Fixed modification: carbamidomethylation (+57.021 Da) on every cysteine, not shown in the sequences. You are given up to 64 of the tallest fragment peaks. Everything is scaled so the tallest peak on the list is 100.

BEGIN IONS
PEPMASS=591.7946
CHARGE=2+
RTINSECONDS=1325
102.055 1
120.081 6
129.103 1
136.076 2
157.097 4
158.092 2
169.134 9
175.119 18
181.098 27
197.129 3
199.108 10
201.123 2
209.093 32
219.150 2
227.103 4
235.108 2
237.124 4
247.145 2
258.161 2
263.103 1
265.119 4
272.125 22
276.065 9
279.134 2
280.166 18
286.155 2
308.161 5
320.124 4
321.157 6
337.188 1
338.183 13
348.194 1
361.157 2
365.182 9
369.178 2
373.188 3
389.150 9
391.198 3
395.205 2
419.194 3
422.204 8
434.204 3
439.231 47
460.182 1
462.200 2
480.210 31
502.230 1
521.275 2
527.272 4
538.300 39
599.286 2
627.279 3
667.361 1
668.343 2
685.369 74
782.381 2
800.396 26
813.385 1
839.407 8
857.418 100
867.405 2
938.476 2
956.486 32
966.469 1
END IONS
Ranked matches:
- EPVGDFVTYR, 99%
Modifications: none | Molecular formula: C54H79N13O17 | Calculated mass: 1181.5717 Da | Mass error: +2.5 ppm | Cleavages seen: 9 of 9 | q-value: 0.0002 | Observed mass: 1181.575 Da
Peak identities:
a1: 102.055
imm F: 120.081
int. VG-28: 129.103
imm Y: 136.076
int. VG: 157.097
y1-17: 158.092
int. PV-28: 169.134
y1: 175.119
int. PV: 197.129
a2: 199.108
int. VT: 201.123
b2-18: 209.093
int. FV-28: 219.150
b2: 227.103
int. DF-28: 235.108
int. TY-28: 237.124
int. FV: 247.145
int. DF: 263.103
int. TY: 265.119
int. VGD: 272.125
b3-18: 308.161
int. GDF: 320.124
y2-17: 321.157
y2: 338.183
int. FVT: 348.194
b4-18: 365.182
int. PVGD: 369.178
int. VGDF: 419.194
y3-17: 422.204
y3: 439.231
b5-18: 480.210
y4-17: 521.275
y9^2: 527.272
y4: 538.300
b6-18: 627.279
y5-18: 667.361
y5-17: 668.343
y5: 685.369
y6-18: 782.381
y6: 800.396
y7-18: 839.407
y7: 857.418
y8-18: 938.476
y8: 956.486

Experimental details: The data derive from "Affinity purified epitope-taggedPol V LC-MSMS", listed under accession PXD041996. organism=Arabidopsis thaliana. Recorded for this sample: strain: T87 cell line; material: cultured cells; genotype: stably expressing 3xFLAG-10xHis-NRPE1 and GFP; extract: anti-FLAG affinity purified Pol V complex; medium: JPL3 medium. The digestion used trypsin. The spectra come from Q Exactive, and fragmentation was by HCD.